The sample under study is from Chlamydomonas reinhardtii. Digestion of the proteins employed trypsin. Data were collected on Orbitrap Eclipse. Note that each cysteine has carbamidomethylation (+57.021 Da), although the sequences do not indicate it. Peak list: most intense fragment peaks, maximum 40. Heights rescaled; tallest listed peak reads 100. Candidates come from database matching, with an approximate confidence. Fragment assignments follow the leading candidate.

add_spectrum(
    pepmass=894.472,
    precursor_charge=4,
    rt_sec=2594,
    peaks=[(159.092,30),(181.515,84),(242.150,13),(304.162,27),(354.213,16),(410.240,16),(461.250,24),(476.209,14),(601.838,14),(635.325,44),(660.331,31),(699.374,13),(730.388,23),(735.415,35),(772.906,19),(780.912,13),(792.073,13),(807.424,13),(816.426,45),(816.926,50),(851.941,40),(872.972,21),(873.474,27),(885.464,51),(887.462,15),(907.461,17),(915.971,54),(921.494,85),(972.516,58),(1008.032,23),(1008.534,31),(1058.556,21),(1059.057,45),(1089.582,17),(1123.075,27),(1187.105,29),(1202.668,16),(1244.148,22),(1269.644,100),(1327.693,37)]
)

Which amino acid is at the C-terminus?
R, arginine.

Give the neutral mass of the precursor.
3573.859 Da, calculated as (m/z − 1.00728) × 4.

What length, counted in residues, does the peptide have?
33 residues.

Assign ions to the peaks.
304.162 = y2 | 476.209 = y4 | 660.331 = y6 | 887.462 = y8 | 1269.644 = y12 | 635.325 = y12++ | 699.374 = y13++ | 772.906 = y14++ | 851.941 = y16++ | 915.971 = y17++ | 1008.032 = y19++ | 1058.556 = y20++ | 1123.075 = y21++ | 1187.105 = y22++ | 1327.693 = y25++ | 885.464 = y25+++ | 354.213 = b3 | 735.415 = b7 | 921.494 = b8 | 461.250 = b8++ | 1089.582 = b10 | 1202.668 = b11 | 601.838 = b11++ | 730.388 = b13++ | 780.912 = b14++ | 816.426 = b15++ | 872.972 = b16++ | 972.516 = b18++ | 907.461 = y17-NH3++ | 807.424 = b15-H2O++ | 242.150 = internal LQ | 410.240 = internal PALQ | 159.092 = imm(W) | 816.926 = b15++ isotope | 873.474 = b16++ isotope | 1008.534 = y19++ isotope | 1059.057 = y20++ isotope

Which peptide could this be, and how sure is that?
KPQPGNLWPALQETAIQASFKPPTSNIALGDER
Probability: 0.99

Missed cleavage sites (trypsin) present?
The peptide contains none.

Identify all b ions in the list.
b3, b7, b8, b10, b11, b13, b14, b15, b16 and b18.

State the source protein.
EF-hand domain-containing protein (CHLRE_10g466650v5, A8I1S7), residues 76 to 108.

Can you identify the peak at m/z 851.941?
Assignment for m/z 851.941: y16++, i.e. the last 16 residues (ASFKPPTSNIALGDER), charge 2+.